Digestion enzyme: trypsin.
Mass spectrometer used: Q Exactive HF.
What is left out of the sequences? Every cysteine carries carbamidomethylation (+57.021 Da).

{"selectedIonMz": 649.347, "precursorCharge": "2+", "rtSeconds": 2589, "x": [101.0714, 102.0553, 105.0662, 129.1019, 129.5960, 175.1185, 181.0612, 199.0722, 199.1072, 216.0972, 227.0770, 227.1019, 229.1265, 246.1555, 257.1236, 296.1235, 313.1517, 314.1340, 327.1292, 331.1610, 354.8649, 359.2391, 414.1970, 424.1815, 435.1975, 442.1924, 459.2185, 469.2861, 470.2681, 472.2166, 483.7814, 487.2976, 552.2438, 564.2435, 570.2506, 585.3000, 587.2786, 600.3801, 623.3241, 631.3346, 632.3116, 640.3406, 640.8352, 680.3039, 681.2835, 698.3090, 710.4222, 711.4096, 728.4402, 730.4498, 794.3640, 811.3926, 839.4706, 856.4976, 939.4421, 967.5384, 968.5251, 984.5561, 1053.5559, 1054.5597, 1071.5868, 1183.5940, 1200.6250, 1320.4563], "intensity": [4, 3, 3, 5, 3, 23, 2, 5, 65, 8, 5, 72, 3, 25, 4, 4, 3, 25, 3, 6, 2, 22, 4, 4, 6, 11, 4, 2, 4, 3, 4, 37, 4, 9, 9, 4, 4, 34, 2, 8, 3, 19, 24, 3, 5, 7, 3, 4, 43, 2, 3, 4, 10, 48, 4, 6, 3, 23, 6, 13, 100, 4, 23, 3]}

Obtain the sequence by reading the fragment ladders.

A precursor at m/z 649.347 with charge 2+ means a neutral mass of 1296.679 Da.

y series, read from the C-terminus, beginning at water plus a proton (19.018):
y1 175.1185: +156.1007 = R
y2 246.1555: +71.0370 = A
y3 359.2391: +113.0836 = L/I
y4 487.2976: +128.0585 = Q
y5 600.3801: +113.0825 = L/I
y6 728.4402: +128.0601 = Q
y7 856.4976: +128.0574 = Q
y8 984.5561: +128.0585 = Q
y9 1071.5868: +87.0307 = S
y10 1200.6250: +129.0382 = E
From the last y ion to the whole peptide (MH+): 97.06 = P

b series, reading in from the N-terminus, initial value a proton (1.007):
b2 227.1019: +226.0946 = a mass that would fit E + P
b3 314.1340: +87.0321 = S
b4 442.1924: +128.0584 = Q
b5 570.2506: +128.0582 = Q
b6 698.3090: +128.0584 = Q
b7 811.3926: +113.0836 = L/I
b8 939.4421: +128.0495 = Q
What remains between the final b ion and the whole peptide (MH+, less water)? 340.23 = an unassigned stretch

Assigned peptide PESQQQIQLAR, theoretical mass 1296.679 Da. Note that the steps do not separate L from I.

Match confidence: 99%
Interpreted peaks:
Imm-Q	101.0714
Imm-E	102.0553
y(1)	175.1185
a(2)	199.1072
int SQ	216.0972
b(2)	227.1019
y(2)-NH3	229.1265
y(2)	246.1555
int QQ	257.1236
b(3)-H2O	296.1235
b(3)	314.1340
y(3)	359.2391
a(4)	414.1970
b(4)-H2O	424.1815
b(4)	442.1924
y(4)-H2O	469.2861
y(4)-NH3	470.2681
int SQQQ	472.2166
y(4)	487.2976
b(5)-H2O	552.2438
b(5)	570.2506
y(5)	600.3801
prec-H2O 2+	640.3406
prec-NH3 2+	640.8352
b(6)-H2O	680.3039
b(6)-NH3	681.2835
b(6)	698.3090
y(6)-NH3	711.4096
y(6)	728.4402
b(7)-NH3	794.3640
b(7)	811.3926
y(7)-NH3	839.4706
y(7)	856.4976
b(8)	939.4421
y(8)-NH3	967.5384
y(8)	984.5561
y(9)-NH3	1054.5597
y(9)	1071.5868
y(10)-NH3	1183.5940
y(10)	1200.6250